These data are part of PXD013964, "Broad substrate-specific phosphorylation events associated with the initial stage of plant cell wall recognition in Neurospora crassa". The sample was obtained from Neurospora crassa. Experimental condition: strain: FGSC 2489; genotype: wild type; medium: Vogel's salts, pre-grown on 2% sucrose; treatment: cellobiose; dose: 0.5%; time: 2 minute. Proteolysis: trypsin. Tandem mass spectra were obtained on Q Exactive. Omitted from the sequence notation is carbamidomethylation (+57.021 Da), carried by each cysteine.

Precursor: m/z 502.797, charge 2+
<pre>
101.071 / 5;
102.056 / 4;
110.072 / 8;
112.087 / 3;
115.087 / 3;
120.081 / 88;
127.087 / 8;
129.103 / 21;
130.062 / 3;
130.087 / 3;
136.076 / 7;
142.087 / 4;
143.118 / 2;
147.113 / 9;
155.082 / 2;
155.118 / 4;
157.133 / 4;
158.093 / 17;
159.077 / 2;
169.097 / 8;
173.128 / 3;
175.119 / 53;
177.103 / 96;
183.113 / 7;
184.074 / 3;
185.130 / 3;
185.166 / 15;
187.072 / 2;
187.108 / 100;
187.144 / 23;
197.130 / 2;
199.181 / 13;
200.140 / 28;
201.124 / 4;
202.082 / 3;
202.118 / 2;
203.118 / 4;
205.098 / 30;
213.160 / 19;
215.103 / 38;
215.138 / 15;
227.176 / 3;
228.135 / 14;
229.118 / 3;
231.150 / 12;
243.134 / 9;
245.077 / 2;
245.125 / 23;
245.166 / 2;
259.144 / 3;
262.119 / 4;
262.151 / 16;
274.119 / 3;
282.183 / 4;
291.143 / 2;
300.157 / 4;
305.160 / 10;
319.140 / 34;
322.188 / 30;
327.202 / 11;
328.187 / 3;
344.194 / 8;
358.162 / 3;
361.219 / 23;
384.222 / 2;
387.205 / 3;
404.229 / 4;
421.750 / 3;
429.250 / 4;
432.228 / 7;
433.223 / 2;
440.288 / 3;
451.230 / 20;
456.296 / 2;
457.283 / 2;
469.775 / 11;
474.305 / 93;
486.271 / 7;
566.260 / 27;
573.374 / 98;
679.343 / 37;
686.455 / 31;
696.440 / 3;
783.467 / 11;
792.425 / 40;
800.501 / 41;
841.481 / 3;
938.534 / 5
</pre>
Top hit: GFNLVLVSR
P(correct): 99%
PTMs: none
Molecular formula: C46H77N13O12
Theoretical neutral mass: 1003.5815 Da
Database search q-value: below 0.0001
Protein: Very-long-chain 3-oxoacyl-CoA reductase (NCU11297, Q7RYE5)
Residues: 80-88
Observed mass: 1003.579 Da
Stretches of unproven order: G1-F2
Annotation: 175.119: y1 +R; 262.151: y2 +S; 361.219: y3 +V; 474.305: y4 +L; 573.374: y5 +V; 686.455: y6 +L; 800.501: y7 +N; 205.098: b2 +GF; 319.140: b3 +N; 432.228: b4 +L; 158.093: y1-17; 245.125: y2-17; 344.194: y3-17; 456.296: y4-18; 457.283: y4-17; 783.467: y7-17; 177.103: a2; 291.143: a3; 404.229: a4; 169.097: VS-18 internal; 185.166: LV-28 internal; 187.108: VS internal; 200.140: NL-28 internal; 213.160: LV internal; 228.135: NL internal; 262.119: FN internal; 327.202: NLV internal; 440.288: NLVL internal; 112.087: immonium R-17; 120.081: immonium F